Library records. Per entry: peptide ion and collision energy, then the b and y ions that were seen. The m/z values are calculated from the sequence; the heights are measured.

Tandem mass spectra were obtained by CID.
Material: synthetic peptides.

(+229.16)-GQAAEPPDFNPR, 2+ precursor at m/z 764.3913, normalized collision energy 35
272.172 4 y2
287.192 3 b1
386.215 1 y3
415.250 10 b2
486.287 11 b3
533.283 86 y4
557.324 21 b4
648.310 4 y5
686.367 100 b5
745.363 3 y6
783.420 4 b6
842.416 84 y7
971.458 6 y8
995.500 53 b8
1042.495 7 y9
1113.532 7 y10
1142.568 3 b9
1241.591 1 y11
1256.611 6 b10
1353.664 1 b11

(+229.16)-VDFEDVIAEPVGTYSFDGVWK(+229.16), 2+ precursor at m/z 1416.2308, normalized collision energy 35
444.266 11 b2
562.355 9 y2
591.334 1 b3
661.423 2 y3
718.445 41 y4
720.377 9 b4
833.472 3 y5
835.404 69 b5
934.472 40 b6
980.540 6 y6
1047.556 53 b7
1067.572 12 y7
1118.593 44 b8
1230.636 8 y8
1247.636 98 b9
1331.683 7 y9
1344.688 6 b10
1388.705 22 y10
1443.757 7 b11
1487.773 2 y11
1500.778 2 b12
1584.826 100 y12
1601.826 3 b13
1713.869 11 y13
1764.889 1 b14
1784.906 24 y14
1897.990 9 y15
1997.058 13 y16

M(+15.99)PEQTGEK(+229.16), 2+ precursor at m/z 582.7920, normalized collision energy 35
245.095 10 b2
332.197 7 y4^2
374.138 13 b3
376.276 53 y1
460.748 7 y6^2
502.197 27 b4
505.318 100 y2
509.274 23 y7^2
562.340 87 y3
603.244 7 b5
660.266 3 b6
663.387 70 y4
789.308 10 b7
791.446 50 y5
920.489 13 y6
1017.541 3 y7

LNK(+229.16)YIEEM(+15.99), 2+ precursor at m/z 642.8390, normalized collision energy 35
295.096 11 y2
424.138 11 y3
495.795 11 b6^2
529.276 11 y6^2
537.222 17 y4
560.316 50 b7^2
585.392 22 b3
586.297 11 y7^2
700.286 17 y5
748.456 22 b4
861.540 100 b5
990.582 67 b6
1119.625 33 b7

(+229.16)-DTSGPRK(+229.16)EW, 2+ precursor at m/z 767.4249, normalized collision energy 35
345.197 10 b1
446.245 3 b2
472.779 2 y5^2
501.290 3 y6^2
533.277 3 b3
544.806 5 y7^2
590.298 3 b4
595.330 100 y8^2
600.859 11 b7^2
665.380 63 b8^2
687.351 1 b5
691.398 9 y3
843.452 4 b6
847.499 1 y4
944.552 3 y5
1001.573 4 y6
1088.605 3 y7
1189.653 11 y8

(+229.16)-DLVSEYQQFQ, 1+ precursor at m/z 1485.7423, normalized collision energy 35
458.281 10 b2
557.350 25 b3
644.382 14 b4
773.424 49 b5
936.488 45 b6
1064.546 62 b7
1141.552 2 y9
1192.605 100 b8
1339.673 83 b9

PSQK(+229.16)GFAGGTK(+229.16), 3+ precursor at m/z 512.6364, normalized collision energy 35
185.092 3 b2
188.642 1 y1^2
267.676 1 y3^2
296.187 2 y4^2
313.151 10 b3
331.705 5 y5^2
335.708 26 b4^2
364.219 9 b5^2
376.276 41 y1
405.240 2 y6^2
433.750 6 y7^2
437.753 36 b6^2
473.271 34 b7^2
477.323 22 y2
501.782 28 b8^2
530.293 4 b9^2
534.345 28 y3
580.817 2 b10^2
591.366 100 y4
612.379 27 y8^2
662.403 77 y5
670.409 5 b4
676.409 18 y9^2
719.925 18 y10^2
727.430 3 b5
809.472 7 y6
866.493 11 y7
945.536 1 b7

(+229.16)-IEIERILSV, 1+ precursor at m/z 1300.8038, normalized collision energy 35
472.297 38 b2
585.381 28 b3
587.388 73 y5
714.424 43 b4
716.430 8 y6
829.514 100 y7
870.525 70 b5
958.557 13 y8
983.609 22 b6
1096.693 37 b7
1183.725 68 b8

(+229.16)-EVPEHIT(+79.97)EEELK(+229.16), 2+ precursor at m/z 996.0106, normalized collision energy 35
359.213 52 b1
376.276 30 y1
458.281 100 b2
467.763 2 b6^2
489.360 36 y2
529.254 5 y6^2
555.334 7 b3
558.270 2 b7^2
585.796 7 y7^2
618.402 34 y3
654.326 5 y8^2
684.377 41 b4
687.313 4 b9^2
718.847 24 y9^2
747.445 33 y4
751.834 7 b10^2
767.374 24 y10^2
808.376 30 b11^2
816.908 16 y11^2
821.435 32 b5
876.488 92 y5
934.520 62 b6
1057.502 11 y6
1115.534 4 b7
1170.586 8 y7
1244.576 9 b8
1307.645 16 y8
1373.619 16 b9
1436.687 56 y9
1502.661 13 b10
1533.740 56 y10
1615.745 12 b11
1632.808 9 y11

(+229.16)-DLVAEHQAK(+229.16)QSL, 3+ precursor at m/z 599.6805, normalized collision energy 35
345.197 6 b1
347.193 2 y3
447.748 35 b6^2
452.277 9 y6^2
458.281 6 b2
511.777 100 b7^2
520.806 18 y7^2
547.296 45 b8^2
557.350 27 b3
585.327 4 y8^2
620.846 2 y9^2
628.387 16 b4
670.380 3 y10^2
704.450 30 y4
725.925 20 b9^2
726.922 13 y11^2
757.429 64 b5
775.488 61 y5
894.488 19 b6
903.546 26 y6
1040.605 1 y7

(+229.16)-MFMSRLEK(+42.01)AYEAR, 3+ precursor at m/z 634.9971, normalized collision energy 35
246.156 17 y2
361.211 2 b1
375.199 1 y3
441.730 4 b5^2
454.727 1 y7^2
508.279 4 b2
538.262 3 y4
562.793 14 b7^2
589.320 1 y9^2
609.299 8 y5
639.320 2 b3
647.846 7 b8^2
683.365 15 b9^2
698.356 3 y11^2
726.352 8 b4
764.896 21 b10^2
771.890 7 y12^2
779.405 8 y6
829.418 100 b11^2
864.936 22 b12^2
908.447 2 y7
1021.531 2 y8
1124.579 2 b7

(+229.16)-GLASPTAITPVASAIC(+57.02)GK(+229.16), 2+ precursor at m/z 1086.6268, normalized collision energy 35
376.276 4 y1
400.276 21 b2
433.297 14 y2
471.313 28 b3
558.345 53 b4
593.328 36 y3
655.398 2 b5
673.389 1 y11^2
706.412 11 y4
756.445 18 b6
777.449 10 y5
807.958 6 y14^2
827.482 47 b7
864.481 27 y6
935.518 25 y7
940.567 79 b8
1034.587 2 y8
1041.614 66 b9
1131.639 100 y9
1138.667 2 b10
1232.687 92 y10
1237.735 14 b11
1308.772 12 b12
1345.771 25 y11
1395.804 3 b13
1416.808 17 y12
1466.842 5 b14
1517.856 6 y13
1579.926 10 b15
1614.909 55 y14
1701.941 13 y15
1739.956 5 b16
1772.978 11 y16
1886.062 2 y17

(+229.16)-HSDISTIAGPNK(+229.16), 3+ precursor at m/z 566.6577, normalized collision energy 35
294.189 61 y3^2
322.700 29 y4^2
341.690 3 b4^2
358.219 19 y5^2
376.276 13 y1
385.206 2 b5^2
414.761 5 y6^2
435.730 17 b6^2
454.261 2 b2
465.285 3 y7^2
490.319 17 y2
492.272 28 b7^2
508.801 3 y8^2
527.790 100 b8^2
556.301 100 b9^2
587.371 81 y3
604.827 3 b10^2
622.856 1 y10^2
644.393 83 y4
661.849 5 b11^2
666.372 1 y11^2
682.372 3 b4
715.430 37 y5
769.404 3 b5
828.514 1 y6
870.452 4 b6
983.536 9 b7
1054.573 14 b8
1111.594 19 b9

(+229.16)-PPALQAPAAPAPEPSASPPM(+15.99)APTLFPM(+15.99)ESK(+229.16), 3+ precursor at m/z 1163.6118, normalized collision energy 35
376.276 2 y1
463.308 1 y2
592.350 1 y3
647.849 1 y9^2
683.368 2 y10^2
736.456 2 b5
756.886 1 y11^2
805.412 1 y12^2
807.493 8 b6
836.439 13 y5
853.938 100 y13^2
897.454 17 y14^2
904.545 1 b7
932.973 3 y15^2
975.582 8 b8
976.489 5 y16^2
983.507 15 y6
1025.015 36 y17^2
1046.620 25 b9
1089.537 4 y18^2
1096.591 3 y7
1138.063 12 y19^2
1143.672 1 b10
1197.639 1 y8
1214.709 24 b11
1222.108 13 y21^2
1257.626 6 y22^2
1294.691 13 y9
1341.672 5 y24^2
1365.729 3 y10
1377.190 1 y25^2
1440.805 20 b13
1533.280 1 y28^2
1581.806 2 y29^2
1609.817 3 y12
1624.890 2 b15
1695.927 5 b16
1706.870 5 y13
1782.959 19 b17
1793.901 1 y14